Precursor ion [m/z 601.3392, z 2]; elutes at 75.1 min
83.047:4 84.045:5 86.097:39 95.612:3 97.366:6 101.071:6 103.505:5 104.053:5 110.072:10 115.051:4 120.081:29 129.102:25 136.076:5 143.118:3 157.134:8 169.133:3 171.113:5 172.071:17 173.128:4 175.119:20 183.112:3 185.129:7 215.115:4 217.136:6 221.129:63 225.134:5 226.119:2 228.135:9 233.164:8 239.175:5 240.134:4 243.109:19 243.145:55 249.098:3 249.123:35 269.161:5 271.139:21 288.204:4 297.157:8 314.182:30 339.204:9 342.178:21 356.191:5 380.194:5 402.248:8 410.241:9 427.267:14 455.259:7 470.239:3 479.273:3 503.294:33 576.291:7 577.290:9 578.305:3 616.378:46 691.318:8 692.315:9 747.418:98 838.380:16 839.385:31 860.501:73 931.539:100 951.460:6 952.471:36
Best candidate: GGGVALMLTNLR, 50%; alternatively GGGVALMLTNIR, 50%
Annotated peaks under the best match:
- 86.097: immonium L/I
- 104.053: immonium M
- 115.051: b(2)
- 143.118: VA-CO internal
- 157.134: AL-CO internal
- 171.113: VA internal
- 172.071: b(3)
- 175.119: y(1)
- 185.129: AL internal
- 228.135: NL internal
- 243.145: a(4)
- 271.139: b(4)
- 288.204: y(2)
- 314.182: a(5)
- 342.178: b(5)
- 402.248: y(3)
- 427.267: a(6)
- 455.259: b(6)
- 503.294: y(4)
- 616.378: y(5)
- 747.418: y(6)
- 860.501: y(7)
- 931.539: y(8)

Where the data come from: The analysed material came from Paracoccus denitrificans SD1. The sample: material: cells. The sample was digested using trypsin. Mass spectrometer Orbitrap Exploris 480, fragmentation HCD.